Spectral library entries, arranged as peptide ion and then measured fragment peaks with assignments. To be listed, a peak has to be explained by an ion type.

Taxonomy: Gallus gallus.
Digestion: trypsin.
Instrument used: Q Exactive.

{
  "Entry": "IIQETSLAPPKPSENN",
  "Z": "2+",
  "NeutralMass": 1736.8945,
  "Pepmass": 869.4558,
  "productMz": [199.178,247.104,272.161,323.208,355.235,359.158,371.191,428.177,484.281,560.231,585.325,636.337,654.346,672.353,785.375,838.467,882.432,953.469,1066.538,1153.589,1254.620,1383.666],
  "rel_int": [94,22,25,182,51,60,45,38,28,169,28,78,54,29,94,21,999,170,28,65,43,40],
  "ion": ["a2","y2","int SLA","int PPK","b3","int QET","int IQE","int PSEN","b4","y5","b5","int PPKPSE","b6-18","b6","y7","b8-18","y8","y9","y10","y11","y12","y13"]
}
Confidence: firm

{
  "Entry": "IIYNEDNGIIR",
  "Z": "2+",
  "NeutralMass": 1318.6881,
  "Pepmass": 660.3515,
  "productMz": [136.076,175.118,199.180,227.172,288.203,458.312,572.353,687.378,798.408,816.422,913.437,930.464,1076.500,1093.526,1206.599],
  "rel_int": [520,273,780,303,59,59,289,178,49,247,85,500,113,999,78],
  "ion": ["Y immonium","y1","a2","b2","y2","y4","y5","y6","y7-18","y7","y8-17","y8","y9-17","y9","y10"]
}
Confidence: firm

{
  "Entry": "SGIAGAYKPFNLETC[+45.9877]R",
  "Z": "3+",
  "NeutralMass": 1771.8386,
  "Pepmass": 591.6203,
  "productMz": [120.081,136.076,145.061,175.119,207.113,230.150,235.109,240.134,243.132,245.129,258.145,359.172,363.165,425.163,472.252,513.231,554.207,577.279,658.811,667.291,722.841,758.358,781.333,928.399,1008.431,1025.454,1153.552],
  "rel_int": [89,365,49,76,50,32,13,60,20,21,230,30,37,52,14,47,50,95,23,38,95,133,52,66,38,999,79],
  "ion": ["F immonium","Y immonium","b2","y1","int AY-28","a3","int AY","b3-18","int LE","int PF","b3","int PFN","int AGAY","y3","int PFNL","y8^2","y4","y9^2","y10^2","y5","y12^2","y13^2","y6","y7","y8-17","y8","y9"]
}
Confidence: firm

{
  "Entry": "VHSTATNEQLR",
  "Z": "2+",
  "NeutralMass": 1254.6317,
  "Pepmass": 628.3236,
  "productMz": [110.072,112.088,175.118,207.088,225.101,237.135,306.157,324.166,416.259,569.780,578.789,619.311,760.397,831.433,932.482,1001.495,1019.512],
  "rel_int": [435,21,191,26,111,585,39,77,50,224,266,128,100,135,261,125,999],
  "ion": ["H immonium","R-17 immonium","y1","int HS-18","int HS","b2","b3-18","b3","y3","y10-18^2","y10^2","parent-18^2","y6","y7","y8","y9-18","y9"]
}
Confidence: firm